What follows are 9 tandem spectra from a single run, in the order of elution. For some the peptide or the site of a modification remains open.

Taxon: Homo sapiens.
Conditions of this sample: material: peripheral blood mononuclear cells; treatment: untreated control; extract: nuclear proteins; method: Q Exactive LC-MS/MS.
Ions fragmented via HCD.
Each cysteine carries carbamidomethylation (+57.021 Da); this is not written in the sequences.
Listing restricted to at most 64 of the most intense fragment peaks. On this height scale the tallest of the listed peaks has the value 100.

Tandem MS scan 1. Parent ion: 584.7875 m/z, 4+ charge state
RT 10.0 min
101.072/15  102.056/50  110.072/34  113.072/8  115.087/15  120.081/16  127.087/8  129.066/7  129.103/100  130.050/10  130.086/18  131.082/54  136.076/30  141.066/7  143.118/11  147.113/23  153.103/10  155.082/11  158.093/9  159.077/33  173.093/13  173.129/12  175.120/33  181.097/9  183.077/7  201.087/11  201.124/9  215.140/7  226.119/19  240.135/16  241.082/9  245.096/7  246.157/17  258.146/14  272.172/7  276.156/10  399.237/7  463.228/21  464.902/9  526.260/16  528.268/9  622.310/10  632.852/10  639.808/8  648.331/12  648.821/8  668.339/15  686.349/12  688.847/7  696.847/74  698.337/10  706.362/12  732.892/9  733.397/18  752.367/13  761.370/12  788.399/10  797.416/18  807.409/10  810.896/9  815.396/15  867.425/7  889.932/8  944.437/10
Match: PM[Oxidation]GQKGTVEPQLEARGDSTYR, 0.90
Precursor error: -0.8 ppm
Bond coverage: 9 of 20
Fragment ions: 101.072 -> Q immonium | 102.056 -> E immonium | 136.076 -> Y immonium | 158.093 -> y1-NH3 | 175.120 -> y1 | 181.097 -> b2-CH4SO | 240.135 -> int. GTV-H2O | 245.096 -> b2 | 258.146 -> int. GTV | 463.228 -> y8++ | 464.902 -> y12+++ | 526.260 -> y4 | 639.808 -> y11-NH3++ | 648.331 -> y11++ | 696.847 -> y12++ | 698.337 -> b7-H2O | 706.362 -> b13++ | 752.367 -> y13-H2O++ | 761.370 -> y13++ | 810.896 -> y14++ | 815.396 -> b8 | 889.932 -> y16++ | 944.437 -> b9

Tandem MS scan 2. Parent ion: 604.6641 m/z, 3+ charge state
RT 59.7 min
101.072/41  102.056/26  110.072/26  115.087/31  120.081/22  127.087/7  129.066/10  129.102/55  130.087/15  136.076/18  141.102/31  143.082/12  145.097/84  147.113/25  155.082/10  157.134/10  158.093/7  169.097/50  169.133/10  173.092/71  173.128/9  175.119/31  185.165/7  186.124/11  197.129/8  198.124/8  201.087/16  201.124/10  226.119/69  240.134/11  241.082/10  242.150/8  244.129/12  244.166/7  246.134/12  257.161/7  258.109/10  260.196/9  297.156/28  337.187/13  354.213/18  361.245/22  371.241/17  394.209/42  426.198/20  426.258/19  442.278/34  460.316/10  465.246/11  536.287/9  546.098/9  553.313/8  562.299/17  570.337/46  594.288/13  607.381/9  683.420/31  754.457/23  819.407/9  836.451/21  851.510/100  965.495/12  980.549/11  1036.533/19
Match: AAPQPAPAQEPAIQAPVR, 0.99
Precursor error: +0.8 ppm
Bond coverage: 12 of 17
Fragment ions: 101.072 -> Q immonium | 102.056 -> E immonium | 115.087 -> a2 | 143.082 -> b2 | 158.093 -> y1-NH3 | 175.119 -> y1 | 186.124 -> y3++ | 240.134 -> b3 | 257.161 -> y2-NH3 | 297.156 -> int. APQ | 337.187 -> int. PAPA | 354.213 -> y3-NH3 | 371.241 -> y3 | 394.209 -> int. APQP | 426.198 -> int. PAQE | 426.258 -> y8++ | 442.278 -> y4 | 465.246 -> b5 | 536.287 -> b6 | 553.313 -> y5-NH3 | 562.299 -> int. PQPAPA | 570.337 -> y5 | 594.288 -> int. PAPAQE | 683.420 -> y6 | 754.457 -> y7 | 851.510 -> y8 | 980.549 -> y9

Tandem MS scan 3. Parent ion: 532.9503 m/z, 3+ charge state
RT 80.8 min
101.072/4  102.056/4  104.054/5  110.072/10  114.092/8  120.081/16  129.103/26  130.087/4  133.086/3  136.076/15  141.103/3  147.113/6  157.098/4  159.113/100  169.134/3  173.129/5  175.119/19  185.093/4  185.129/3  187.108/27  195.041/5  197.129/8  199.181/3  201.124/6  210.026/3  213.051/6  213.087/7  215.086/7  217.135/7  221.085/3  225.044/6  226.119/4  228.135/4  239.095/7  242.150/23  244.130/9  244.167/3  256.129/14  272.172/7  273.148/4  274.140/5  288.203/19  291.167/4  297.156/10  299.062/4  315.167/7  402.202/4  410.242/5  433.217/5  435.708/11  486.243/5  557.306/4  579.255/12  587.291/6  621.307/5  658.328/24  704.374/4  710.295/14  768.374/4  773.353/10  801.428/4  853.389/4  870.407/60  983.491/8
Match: SVSVGALLPDATSSHR, 0.99
Precursor error: +1.5 ppm
Bond coverage: 9 of 15
Fragment ions: 110.072 -> H immonium | 129.103 -> int. VG-CO | 157.098 -> int. VG | 159.113 -> a2 | 175.119 -> y1 | 185.093 -> int. PD-CO | 185.129 -> int. AL | 187.108 -> b2 | 213.087 -> int. PD | 226.119 -> int. SVG-H2O | 228.135 -> int. VGA | 242.150 -> int. GAL | 244.130 -> int. SVG | 256.129 -> b3-H2O | 274.140 -> b3 | 315.167 -> int. SVGA | 435.708 -> y8++ | 486.243 -> y4 | 587.291 -> y5 | 658.328 -> y6 | 773.353 -> y7 | 853.389 -> y8-NH3 | 870.407 -> y8 | 983.491 -> y9

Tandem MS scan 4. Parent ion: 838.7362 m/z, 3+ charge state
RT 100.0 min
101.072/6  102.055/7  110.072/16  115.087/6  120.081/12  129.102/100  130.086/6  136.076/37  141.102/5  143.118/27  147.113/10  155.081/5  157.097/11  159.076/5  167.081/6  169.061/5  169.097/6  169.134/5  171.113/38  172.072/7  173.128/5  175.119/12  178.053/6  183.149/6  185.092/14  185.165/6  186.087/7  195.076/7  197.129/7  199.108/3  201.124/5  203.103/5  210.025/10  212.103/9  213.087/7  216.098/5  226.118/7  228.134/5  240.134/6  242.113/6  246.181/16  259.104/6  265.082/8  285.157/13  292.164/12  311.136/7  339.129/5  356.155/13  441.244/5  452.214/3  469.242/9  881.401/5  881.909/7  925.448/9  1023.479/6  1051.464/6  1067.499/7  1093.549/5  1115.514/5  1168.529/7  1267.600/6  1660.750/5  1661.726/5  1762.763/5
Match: VANPSGNLTETYVQDRGDGMYKV, 0.90
Precursor error: +0.4 ppm
Bond coverage: 9 of 22
Fragment ions: 101.072 -> Q immonium | 102.055 -> E immonium | 136.076 -> Y immonium | 143.118 -> a2 | 171.113 -> b2 | 242.113 -> int. PSG | 246.181 -> y2 | 285.157 -> b3 | 356.155 -> int. NPSG | 441.244 -> a5 | 452.214 -> b5-NH3 | 469.242 -> b5 | 881.401 -> y15++ | 881.909 -> y15++ isotope | 925.448 -> y8 | 1023.479 -> y18++ | 1067.499 -> b11-NH3 | 1115.514 -> y20++ | 1168.529 -> y10 | 1267.600 -> y11 | 1660.750 -> y14

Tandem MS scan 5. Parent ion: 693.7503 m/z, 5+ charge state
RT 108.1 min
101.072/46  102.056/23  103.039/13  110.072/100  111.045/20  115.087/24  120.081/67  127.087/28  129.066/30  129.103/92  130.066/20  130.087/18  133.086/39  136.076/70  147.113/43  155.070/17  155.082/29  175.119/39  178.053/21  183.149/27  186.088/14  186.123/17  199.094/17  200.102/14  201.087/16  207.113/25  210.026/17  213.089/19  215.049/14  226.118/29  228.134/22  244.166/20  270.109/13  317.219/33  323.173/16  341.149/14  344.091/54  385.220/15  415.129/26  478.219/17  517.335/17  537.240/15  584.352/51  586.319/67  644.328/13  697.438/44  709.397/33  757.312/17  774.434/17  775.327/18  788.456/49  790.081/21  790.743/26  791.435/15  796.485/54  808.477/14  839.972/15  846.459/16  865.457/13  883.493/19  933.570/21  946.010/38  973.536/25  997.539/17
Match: AGGGGGPTYGPPQPWGHPDVHIMQHHVLPIQAR, 0.90
Precursor error: +1.2 ppm
Bond coverage: 9 of 32
Fragment ions: 101.072 -> a2 | 110.072 -> H immonium | 129.066 -> b2 | 136.076 -> Y immonium | 175.119 -> y1 | 186.088 -> b3 | 323.173 -> int. PPQ | 478.219 -> int. PWGH | 537.240 -> b8-H2O | 584.352 -> y5 | 697.438 -> y6 | 790.081 -> y20+++ | 839.972 -> y14++ | 933.570 -> y8 | 946.010 -> y16++
Looks chimeric with: GAGKAPLNVQFNSPLPGDAVK [z=3] - 147.113 -> y1 | 317.219 -> y3 | 385.220 -> b5 | 586.319 -> y6 | 709.397 -> b8 | 883.493 -> y9 | 997.539 -> y10

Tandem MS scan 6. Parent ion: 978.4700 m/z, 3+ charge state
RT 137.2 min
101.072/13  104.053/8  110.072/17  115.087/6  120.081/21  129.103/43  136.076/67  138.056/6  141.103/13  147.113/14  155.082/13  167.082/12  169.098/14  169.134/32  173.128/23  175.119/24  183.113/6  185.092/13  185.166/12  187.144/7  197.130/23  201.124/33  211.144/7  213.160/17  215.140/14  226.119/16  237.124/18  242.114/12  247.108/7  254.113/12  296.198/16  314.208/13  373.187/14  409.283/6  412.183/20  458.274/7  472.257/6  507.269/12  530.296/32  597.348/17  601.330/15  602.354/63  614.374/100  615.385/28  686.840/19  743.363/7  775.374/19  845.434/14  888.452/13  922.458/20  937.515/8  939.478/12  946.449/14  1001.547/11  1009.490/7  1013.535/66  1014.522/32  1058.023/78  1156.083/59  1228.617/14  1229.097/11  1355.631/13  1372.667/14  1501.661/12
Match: VTYDGSPVPSSPFQVPVTEGCDPSRVR, 0.90
Precursor error: -4.9 ppm
Bond coverage: 9 of 26
Fragment ions: 101.072 -> Q immonium | 120.081 -> F immonium | 136.076 -> Y immonium | 173.128 -> a2 | 175.119 -> y1 | 183.113 -> b2-H2O | 201.124 -> b2 | 242.114 -> int. GSP | 296.198 -> int. VPV | 373.187 -> int. PFQ | 472.257 -> int. PFQV | 597.348 -> y5-NH3 | 614.374 -> y5 | 686.840 -> y12++ | 922.458 -> y16++ | 946.449 -> y8 | 1009.490 -> y18++ | 1058.023 -> y19++ | 1156.083 -> y21++ | 1355.631 -> y12-NH3 | 1372.667 -> y12

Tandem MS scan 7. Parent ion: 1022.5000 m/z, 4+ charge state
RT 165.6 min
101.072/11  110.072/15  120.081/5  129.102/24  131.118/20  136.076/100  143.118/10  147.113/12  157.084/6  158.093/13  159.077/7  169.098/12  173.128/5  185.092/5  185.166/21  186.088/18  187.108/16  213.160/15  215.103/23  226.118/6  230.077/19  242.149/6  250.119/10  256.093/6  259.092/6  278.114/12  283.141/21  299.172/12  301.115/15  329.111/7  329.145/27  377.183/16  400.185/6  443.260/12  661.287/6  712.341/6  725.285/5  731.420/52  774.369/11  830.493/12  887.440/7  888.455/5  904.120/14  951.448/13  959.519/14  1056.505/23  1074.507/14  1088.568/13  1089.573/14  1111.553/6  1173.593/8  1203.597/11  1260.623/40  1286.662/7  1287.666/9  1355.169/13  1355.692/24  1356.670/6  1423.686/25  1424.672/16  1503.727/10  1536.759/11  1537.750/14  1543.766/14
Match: VDNADGTQTVNYVPSREGPYSISVLYGDEEVPRSPFK at M+1, 0.80; else VDNADGTQTVN[Deamidated]YVPSREGPYSISVLYGDEEVPRSPFK, 0.10
Fragment ions, taking the likeliest candidate: 101.072 -> Q immonium | 120.081 -> F immonium | 129.102 -> y1-H2O | 136.076 -> Y immonium | 147.113 -> y1 | 158.093 -> int. NA-CO | 159.077 -> int. GT | 185.092 -> int. PS | 185.166 -> int. VL-CO | 186.088 -> int. NA | 187.108 -> a2 | 213.160 -> int. VL | 215.103 -> b2 | 230.077 -> int. DN | 250.119 -> int. NY-CO | 259.092 -> int. EE | 278.114 -> int. NY | 301.115 -> int. DNA | 329.145 -> b3 | 377.183 -> int. VNY | 400.185 -> b4 | 712.341 -> y12++ | 731.420 -> y6 | 830.493 -> y7 | 959.519 -> y8 | 1088.568 -> y9 | 1089.573 -> y9 isotope | 1111.553 -> y20-H2O++ | 1203.597 -> y10 | 1260.623 -> y11 | 1355.169 -> y24++ | 1423.686 -> y12 | 1536.759 -> y13 | 1537.750 -> y13 isotope

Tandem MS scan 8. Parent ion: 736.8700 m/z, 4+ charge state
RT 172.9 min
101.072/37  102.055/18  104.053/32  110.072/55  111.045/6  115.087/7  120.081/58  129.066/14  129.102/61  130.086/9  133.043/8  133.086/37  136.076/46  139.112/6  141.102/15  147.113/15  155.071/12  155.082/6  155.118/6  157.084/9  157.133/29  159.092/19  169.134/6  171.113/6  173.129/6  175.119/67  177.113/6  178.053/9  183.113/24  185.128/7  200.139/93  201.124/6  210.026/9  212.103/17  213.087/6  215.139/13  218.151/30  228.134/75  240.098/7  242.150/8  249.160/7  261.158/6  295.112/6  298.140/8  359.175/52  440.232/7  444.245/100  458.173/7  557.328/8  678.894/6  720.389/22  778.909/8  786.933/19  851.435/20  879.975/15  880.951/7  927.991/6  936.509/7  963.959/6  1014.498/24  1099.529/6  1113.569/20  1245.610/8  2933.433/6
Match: NAQLGFLVSDRDRN[Deamidated]LMVYMYLPEAK, 0.35; else N[Deamidated]AQLGFLVSDRDRNLMVYMYLPEAK, 0.30; else NAQ[Deamidated]LGFLVSDRDRNLMVYMYLPEAK, 0.15; else NAQLGFLVSDRDRNLMVYMYLPEAK at M+1, 0.05
Fragment ions, taking the likeliest candidate: 101.072 -> Q immonium | 102.055 -> E immonium | 104.053 -> M immonium | 120.081 -> F immonium | 129.102 -> y1-H2O | 130.086 -> y1-NH3 | 136.076 -> Y immonium | 147.113 -> y1 | 200.139 -> y2-H2O | 201.124 -> y2-NH3 | 218.151 -> y2 | 298.140 -> int. PEA | 444.245 -> y4 | 458.173 -> int. YMY | 557.328 -> y5 | 720.389 -> y6 | 851.435 -> y7 | 1014.498 -> y8 | 1113.569 -> y9

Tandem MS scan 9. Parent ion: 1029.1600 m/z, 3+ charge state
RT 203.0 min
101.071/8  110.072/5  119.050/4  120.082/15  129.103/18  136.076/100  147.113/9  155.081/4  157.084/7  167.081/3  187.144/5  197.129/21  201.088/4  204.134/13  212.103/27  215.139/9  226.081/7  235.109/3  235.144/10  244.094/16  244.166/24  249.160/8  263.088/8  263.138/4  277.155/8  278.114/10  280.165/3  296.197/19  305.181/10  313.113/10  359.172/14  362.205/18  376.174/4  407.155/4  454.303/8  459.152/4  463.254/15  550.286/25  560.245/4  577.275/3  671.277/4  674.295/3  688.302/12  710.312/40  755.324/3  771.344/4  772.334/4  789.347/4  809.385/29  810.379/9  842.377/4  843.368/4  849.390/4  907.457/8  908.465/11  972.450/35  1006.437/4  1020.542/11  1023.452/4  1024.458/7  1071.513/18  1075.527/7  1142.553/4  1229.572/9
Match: LTVPNFSNQTAYLYNESAVYVCSTGTGK at M+1, 0.85
Bond coverage: 13 of 27
Fragment ions: 101.071 -> Q immonium | 120.082 -> F immonium | 129.103 -> y1-H2O | 136.076 -> Y immonium | 147.113 -> y1 | 187.144 -> a2 | 197.129 -> b2-H2O | 204.134 -> y2 | 212.103 -> int. PN | 215.139 -> b2 | 226.081 -> int. NE-H2O | 235.109 -> int. FS | 235.144 -> int. VY-CO | 244.094 -> int. NE | 249.160 -> int. YL-CO | 263.138 -> int. VY | 277.155 -> int. YL | 278.114 -> int. YN | 296.197 -> b3-H2O | 305.181 -> y3 | 359.172 -> int. PNF | 362.205 -> y4 | 407.155 -> int. YNE | 463.254 -> y5 | 550.286 -> y6 | 560.245 -> int. PNFSN | 688.302 -> int. PNFSNQ | 710.312 -> y7 | 809.385 -> y8 | 972.450 -> y9 | 1071.513 -> y10 | 1142.553 -> y11 | 1229.572 -> y12